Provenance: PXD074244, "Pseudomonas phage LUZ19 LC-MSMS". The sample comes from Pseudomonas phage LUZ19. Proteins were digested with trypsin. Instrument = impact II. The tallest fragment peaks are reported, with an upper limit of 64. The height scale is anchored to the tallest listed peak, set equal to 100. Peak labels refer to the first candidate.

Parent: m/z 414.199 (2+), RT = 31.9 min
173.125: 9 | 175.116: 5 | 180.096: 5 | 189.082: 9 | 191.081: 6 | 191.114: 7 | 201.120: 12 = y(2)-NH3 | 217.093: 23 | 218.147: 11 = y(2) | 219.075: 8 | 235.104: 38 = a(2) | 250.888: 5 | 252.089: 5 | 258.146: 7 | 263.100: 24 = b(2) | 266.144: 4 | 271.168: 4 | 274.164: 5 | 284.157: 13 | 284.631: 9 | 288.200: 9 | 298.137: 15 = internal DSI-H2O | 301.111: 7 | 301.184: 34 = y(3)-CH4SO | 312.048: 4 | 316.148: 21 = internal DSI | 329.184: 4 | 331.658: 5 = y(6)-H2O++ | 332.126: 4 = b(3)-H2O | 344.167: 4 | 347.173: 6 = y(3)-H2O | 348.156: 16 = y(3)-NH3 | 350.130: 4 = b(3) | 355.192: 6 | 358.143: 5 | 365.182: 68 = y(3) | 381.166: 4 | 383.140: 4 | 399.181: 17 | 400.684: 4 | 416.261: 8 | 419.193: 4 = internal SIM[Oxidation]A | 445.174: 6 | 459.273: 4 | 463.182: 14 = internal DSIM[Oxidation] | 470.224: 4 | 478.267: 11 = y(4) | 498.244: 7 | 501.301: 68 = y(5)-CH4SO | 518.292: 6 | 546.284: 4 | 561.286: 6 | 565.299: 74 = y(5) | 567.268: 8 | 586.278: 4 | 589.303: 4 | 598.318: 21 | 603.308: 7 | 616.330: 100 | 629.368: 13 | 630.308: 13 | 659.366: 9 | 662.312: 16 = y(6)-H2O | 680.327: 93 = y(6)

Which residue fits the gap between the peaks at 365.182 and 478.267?
The gap is 113.085, which matches leucine or isoleucine (L/I), residue mass 113.084.

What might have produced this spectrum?
FDSIM[Oxidation]AK (0.99)

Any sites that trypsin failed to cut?
None present.

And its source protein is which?
Internal virion protein (gp37, A9J7C5), residues 845 to 851.

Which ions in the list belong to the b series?
b2 and b3.